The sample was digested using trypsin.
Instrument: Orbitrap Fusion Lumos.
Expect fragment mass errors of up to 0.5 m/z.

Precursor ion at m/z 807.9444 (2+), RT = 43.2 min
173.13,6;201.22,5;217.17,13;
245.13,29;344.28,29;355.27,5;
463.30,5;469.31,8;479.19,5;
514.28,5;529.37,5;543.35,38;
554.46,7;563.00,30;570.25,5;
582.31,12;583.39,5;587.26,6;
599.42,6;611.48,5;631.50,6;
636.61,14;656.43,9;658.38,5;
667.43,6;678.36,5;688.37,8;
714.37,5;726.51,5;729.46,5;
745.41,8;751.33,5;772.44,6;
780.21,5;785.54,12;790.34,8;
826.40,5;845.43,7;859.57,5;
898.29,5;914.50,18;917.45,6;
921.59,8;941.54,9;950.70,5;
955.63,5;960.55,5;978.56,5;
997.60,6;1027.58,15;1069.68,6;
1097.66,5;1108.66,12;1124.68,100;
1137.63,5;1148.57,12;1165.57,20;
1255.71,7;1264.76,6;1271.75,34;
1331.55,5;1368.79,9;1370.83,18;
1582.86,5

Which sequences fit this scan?
MLVFPLEELPELGK
How sure: firm, 99%

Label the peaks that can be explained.
y10 (1124.68), y5 (543.35), y11 (1271.75), y10(2+) (563.00), b2 (245.13), b3 (344.28), y12 (1370.83), y8 (914.50), y9 (1027.58), y11(2+) (636.61), a2 (217.17), y7 (785.54), b8-H2O (941.54), y6 (656.43), a4 (463.30), b5-H2O (570.25), y9(2+) (514.28)

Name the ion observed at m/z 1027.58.
m/z 1027.58 is due to y9, that is, the last 9 residues (LEELPELGK), charge 1+.